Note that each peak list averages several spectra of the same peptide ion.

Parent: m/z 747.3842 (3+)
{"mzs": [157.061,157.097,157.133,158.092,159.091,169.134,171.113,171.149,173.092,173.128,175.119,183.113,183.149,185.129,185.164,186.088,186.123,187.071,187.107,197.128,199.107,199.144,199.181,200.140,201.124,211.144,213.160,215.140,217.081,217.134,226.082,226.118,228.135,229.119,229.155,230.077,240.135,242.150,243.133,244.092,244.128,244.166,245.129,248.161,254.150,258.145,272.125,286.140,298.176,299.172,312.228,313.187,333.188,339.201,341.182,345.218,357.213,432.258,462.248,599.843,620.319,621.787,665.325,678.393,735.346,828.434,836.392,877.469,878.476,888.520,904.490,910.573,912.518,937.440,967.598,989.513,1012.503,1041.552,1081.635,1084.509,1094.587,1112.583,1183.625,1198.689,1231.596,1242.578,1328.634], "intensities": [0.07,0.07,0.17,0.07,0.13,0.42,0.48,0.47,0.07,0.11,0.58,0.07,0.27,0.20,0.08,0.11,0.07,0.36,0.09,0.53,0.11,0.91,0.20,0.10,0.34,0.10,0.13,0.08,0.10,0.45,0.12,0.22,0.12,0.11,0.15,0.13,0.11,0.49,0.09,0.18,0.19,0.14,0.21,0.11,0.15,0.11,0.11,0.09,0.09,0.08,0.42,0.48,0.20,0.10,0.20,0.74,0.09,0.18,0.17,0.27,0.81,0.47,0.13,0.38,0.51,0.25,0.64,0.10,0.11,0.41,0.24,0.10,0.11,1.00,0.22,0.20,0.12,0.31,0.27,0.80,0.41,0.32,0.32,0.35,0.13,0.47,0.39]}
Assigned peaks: 175.119 [y1 +R], 462.248 [y4 +ACL], 620.319 [y6 +SA], 735.346 [y7 +D], 836.392 [y8 +T], 937.440 [y9 +T], 1084.509 [y10 +F], 1328.634 [y12 +PF], 199.144 [b2 +VV], 312.228 [b3 +I], 912.518 [b10], 158.092 [y1-NH3], 1012.503 [y20-H2O^2+], 171.149 [a2]
Suggested sequence: VVILSAGTGNPFFTTDSAACLR
Confidence: high, 99%
PTMs: none

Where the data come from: Organism(s): Escherichia coli. Frag. method: HCD.